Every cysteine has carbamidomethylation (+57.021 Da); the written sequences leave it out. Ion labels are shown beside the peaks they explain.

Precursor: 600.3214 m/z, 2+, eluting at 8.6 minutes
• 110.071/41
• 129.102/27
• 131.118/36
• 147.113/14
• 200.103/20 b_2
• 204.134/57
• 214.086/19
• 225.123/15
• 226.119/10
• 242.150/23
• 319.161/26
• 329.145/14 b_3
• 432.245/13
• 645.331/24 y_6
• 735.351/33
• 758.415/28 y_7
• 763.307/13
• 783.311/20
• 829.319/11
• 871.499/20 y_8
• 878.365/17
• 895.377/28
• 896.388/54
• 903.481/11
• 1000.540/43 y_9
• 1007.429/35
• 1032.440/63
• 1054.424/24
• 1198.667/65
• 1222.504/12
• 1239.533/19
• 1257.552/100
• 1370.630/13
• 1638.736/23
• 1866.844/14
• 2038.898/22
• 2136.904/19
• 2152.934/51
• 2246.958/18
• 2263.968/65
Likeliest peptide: AQELLNEAVGR
Probability: 0.85
Alternative assignments: AQELLEAAAQR (0.05)
Precursor error: -2.0 ppm
Matched intensity: 13%
Observed mass: 1198.628 Da

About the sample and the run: The digestion used trypsin. Analysis was carried out on Orbitrap Fusion Lumos.